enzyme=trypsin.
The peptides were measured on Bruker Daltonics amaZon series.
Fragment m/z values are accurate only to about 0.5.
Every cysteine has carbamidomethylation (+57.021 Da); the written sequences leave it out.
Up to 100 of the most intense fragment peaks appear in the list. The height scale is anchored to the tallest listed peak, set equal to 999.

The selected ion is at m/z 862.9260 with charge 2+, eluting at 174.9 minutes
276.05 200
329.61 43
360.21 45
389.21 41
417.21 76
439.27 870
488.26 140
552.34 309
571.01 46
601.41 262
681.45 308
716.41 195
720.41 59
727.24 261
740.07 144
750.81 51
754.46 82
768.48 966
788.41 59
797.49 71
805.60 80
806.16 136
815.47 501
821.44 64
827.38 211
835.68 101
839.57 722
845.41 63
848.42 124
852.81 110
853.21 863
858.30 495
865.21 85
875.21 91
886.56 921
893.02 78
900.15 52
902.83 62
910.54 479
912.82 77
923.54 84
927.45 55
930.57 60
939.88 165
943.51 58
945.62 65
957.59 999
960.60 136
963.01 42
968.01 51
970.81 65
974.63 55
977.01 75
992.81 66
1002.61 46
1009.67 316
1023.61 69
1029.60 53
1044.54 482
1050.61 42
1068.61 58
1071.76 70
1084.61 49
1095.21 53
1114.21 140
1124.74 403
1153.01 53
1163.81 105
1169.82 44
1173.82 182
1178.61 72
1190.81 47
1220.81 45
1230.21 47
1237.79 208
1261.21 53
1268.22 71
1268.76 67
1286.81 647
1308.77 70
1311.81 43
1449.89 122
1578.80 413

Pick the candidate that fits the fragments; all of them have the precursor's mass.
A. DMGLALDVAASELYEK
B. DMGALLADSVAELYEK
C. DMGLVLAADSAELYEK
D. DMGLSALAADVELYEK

The answer is DMGLALDVAASELYEK, option A. The b and y ion matches total 25 for A, 15 for B, 15 for C and 14 for D.

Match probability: 0.99
Peak identities:
276.05: y2 or a3
389.21: a4
417.21: b4
439.27: y3
488.26: b5
552.34: y4
601.41: b6
681.45: y5
716.41: b7
740.07: y14++
768.48: y6
797.49: b8-H2O
805.60: y15++
815.47: b8
821.44: y7-H2O
839.57: y7
886.56: b9
910.54: y8
957.59: b10
1009.67: y9
1044.54: b11
1124.74: y10
1173.82: b12
1220.81: y11-NH3
1237.79: y11
1268.76: b13-H2O
1286.81: b13
1308.77: y12
1449.89: b14
1578.80: b15